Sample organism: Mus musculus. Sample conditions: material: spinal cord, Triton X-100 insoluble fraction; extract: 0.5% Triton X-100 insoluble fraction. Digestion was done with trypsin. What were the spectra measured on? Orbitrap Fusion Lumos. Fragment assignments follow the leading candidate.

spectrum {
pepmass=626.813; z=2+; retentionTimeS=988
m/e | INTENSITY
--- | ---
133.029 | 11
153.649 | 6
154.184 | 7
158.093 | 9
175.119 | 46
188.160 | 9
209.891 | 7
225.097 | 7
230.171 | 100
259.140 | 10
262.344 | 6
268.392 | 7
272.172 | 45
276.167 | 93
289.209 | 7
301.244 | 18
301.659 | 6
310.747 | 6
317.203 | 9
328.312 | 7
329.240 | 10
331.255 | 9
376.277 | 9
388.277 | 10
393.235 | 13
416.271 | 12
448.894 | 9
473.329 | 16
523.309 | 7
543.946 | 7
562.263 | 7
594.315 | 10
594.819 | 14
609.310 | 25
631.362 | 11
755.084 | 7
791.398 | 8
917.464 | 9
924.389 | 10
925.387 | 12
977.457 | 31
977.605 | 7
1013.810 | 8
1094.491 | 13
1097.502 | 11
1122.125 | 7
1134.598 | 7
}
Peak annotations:
175.119,y1 +R
276.167,y2 +T
924.389,y8
329.240,b1 +[+229.1629]-V
416.271,b2 +S
631.362,b4 +SQ
791.398,b5 +C[+57.0215]
977.457,b7 +AD
158.093,y1-NH3
259.140,y2-NH3
301.244,a1
388.277,a2
230.171,whole tag
Hits:
* [+229.1629]-VSSQC[+57.0215]ADTR (0.99)
Modified residues: a TMT 6/10/11-plex tag on the N-terminus and carbamidomethylation on C5
Molecular formula: C46[13C]4H86N15[15N]O19S
Calculated mass: 1251.6080 Da
Explained intensity: 52%
Bonds covered: 6 of 8
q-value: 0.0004
Protein match: von Willebrand factor (Vwf, Q8CIZ8)
Position in protein: 1027-1035
Species: Mus musculus
Observed mass: 1251.611 Da
Stretches of unproven order: S3-Q4, A6-D7